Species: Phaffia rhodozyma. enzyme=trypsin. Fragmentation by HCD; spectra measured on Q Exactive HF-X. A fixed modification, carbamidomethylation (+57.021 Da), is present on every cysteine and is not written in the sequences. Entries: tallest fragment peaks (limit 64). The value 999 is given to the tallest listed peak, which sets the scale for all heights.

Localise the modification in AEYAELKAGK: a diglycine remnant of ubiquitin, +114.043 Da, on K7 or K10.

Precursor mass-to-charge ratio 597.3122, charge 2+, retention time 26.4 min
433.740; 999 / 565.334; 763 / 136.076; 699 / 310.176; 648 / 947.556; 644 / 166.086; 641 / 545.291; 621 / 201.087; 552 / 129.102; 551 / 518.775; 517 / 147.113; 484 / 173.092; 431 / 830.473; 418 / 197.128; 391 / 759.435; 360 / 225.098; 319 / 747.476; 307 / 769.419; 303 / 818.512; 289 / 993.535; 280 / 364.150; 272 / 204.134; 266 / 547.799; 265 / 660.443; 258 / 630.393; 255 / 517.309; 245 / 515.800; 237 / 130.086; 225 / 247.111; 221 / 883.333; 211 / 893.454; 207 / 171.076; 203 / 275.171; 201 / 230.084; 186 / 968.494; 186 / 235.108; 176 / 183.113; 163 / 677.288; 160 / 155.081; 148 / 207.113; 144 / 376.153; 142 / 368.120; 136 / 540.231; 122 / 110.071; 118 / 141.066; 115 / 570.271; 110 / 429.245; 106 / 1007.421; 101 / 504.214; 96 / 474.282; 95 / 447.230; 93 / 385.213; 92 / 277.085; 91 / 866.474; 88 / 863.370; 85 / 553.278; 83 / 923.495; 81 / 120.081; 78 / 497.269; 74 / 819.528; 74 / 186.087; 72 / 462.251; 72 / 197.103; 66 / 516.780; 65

Compatible with y1 at 147.113, y2 at 204.134 and y3 at 275.171: K7. Not compatible: K10. AEYAELK(gg)AGK, with K7 as the site.

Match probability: 99%
Peak annotations:
- 136.08: Y immonium
- 201.09: b2
- 129.10: y1-H2O
- 147.11: y1
- 173.09: a2
- 830.47: y7
- 759.44: y6
- 993.54: y8
- 364.15: b3
- 204.13: y2
- 630.39: y5
- 517.31: y4
- 130.09: y1-NH3
- 275.17: y3
- 553.28: y9-NH3 2+
- 497.27: y8 2+
Probable second peptide in the scan: GGAGSWHDDYK, charge 2, m/z 596.76; its peaks: b3 186.09, y2 310.18, y4 540.23, y5 677.29, y6 863.37, b9 883.33, y8 1007.42